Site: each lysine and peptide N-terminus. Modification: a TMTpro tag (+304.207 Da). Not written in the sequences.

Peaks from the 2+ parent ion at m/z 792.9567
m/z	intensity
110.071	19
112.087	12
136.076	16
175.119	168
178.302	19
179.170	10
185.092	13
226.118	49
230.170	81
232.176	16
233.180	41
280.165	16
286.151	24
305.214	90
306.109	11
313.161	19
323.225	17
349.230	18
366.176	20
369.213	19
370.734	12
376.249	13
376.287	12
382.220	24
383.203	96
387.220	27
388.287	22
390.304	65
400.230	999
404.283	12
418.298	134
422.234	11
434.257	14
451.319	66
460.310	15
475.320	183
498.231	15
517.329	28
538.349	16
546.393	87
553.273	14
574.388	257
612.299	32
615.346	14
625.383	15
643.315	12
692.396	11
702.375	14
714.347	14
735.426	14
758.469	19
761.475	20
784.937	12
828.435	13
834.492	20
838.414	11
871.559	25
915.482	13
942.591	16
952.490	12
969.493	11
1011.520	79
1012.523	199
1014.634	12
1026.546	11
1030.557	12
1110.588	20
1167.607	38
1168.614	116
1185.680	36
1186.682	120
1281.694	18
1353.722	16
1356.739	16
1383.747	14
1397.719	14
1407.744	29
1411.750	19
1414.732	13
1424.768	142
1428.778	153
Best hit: LGVPSIAAGDPQR
Certainty: confident, 99%
PTMs: only the fixed ones
Chemical formula: C63[13C]7H118N18[15N]2O21
Precursor mass error: +2.1 ppm
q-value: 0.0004
Precursor neutral mass: 1583.899 Da
Residues whose order the peaks leave open: P4-S5, A8-D10, P11-Q12
Peak identities:
- y3, 400.230
- b3, 574.388
- b2, 475.320
- y1, 175.119
- b1, 418.298
- y3-NH3, 383.203
- intact tag, 305.214
- a3, 546.393
- y10, 1011.520
- a1, 390.304
- int. PQ, 226.118
- y12, 1167.607
- b10, 1185.680
- b6, 871.559
- y2-NH3, 286.151
- y3-H2O, 382.220
- y11, 1110.588
- int. PSIA, 369.213
- b5, 758.469
- b7, 942.591
- y4-NH3, 498.231
- y7, 714.347
- int. PS, 185.092
- imm R-NH3, 112.087
- y6, 643.315

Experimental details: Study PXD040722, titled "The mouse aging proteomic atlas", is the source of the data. Source species: Mus musculus. Experimental condition: strain: C57BL/6J; genotype: wild type; mixed in run: ages 6, 15, 24 and 30 months. Proteins were subjected to digestion with trypsin. MS used: Orbitrap Fusion Lumos.